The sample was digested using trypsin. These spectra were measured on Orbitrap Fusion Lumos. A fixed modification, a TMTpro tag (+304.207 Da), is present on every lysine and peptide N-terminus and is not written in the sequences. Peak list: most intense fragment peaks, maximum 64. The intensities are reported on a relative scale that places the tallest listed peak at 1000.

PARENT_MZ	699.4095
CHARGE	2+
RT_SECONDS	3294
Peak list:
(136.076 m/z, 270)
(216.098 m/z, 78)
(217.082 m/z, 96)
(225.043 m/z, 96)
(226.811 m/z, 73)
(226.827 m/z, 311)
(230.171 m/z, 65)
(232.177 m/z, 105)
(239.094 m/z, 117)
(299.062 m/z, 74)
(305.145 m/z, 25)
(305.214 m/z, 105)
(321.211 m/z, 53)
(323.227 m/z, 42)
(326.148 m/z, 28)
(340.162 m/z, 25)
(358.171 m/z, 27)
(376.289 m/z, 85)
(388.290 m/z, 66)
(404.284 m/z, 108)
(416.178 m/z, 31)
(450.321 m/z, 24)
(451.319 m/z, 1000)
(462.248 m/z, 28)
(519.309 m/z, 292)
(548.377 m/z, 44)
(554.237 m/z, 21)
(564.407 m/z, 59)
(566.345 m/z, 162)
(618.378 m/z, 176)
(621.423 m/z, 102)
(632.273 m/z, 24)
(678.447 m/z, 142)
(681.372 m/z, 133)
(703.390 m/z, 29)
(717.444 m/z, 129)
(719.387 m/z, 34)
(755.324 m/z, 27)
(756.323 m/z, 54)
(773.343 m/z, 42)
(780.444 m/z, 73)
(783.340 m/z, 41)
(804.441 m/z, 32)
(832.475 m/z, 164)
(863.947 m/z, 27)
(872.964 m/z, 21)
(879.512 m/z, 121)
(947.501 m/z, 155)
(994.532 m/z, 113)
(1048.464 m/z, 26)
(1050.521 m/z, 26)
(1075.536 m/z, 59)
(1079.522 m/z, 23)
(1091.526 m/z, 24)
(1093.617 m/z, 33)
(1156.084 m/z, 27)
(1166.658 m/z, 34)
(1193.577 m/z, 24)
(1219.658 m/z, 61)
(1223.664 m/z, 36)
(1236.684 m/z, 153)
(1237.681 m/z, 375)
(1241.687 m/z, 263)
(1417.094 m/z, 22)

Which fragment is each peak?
{"y1 +K": 451.319, "y2 +D": 566.345, "y3 +D": 681.372, "y4 +V": 780.444, "y5 +V": 879.512, "y6 +D": 994.532, "b1 +V": 404.284, "b2 +D": 519.309, "b3 +V": 618.378, "b4 +V": 717.444, "b5 +D": 832.475, "b6 +D": 947.501, "a1": 376.289, "intact tag": 305.214}

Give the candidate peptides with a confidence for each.
VDVVDDK
Posterior probability: 99%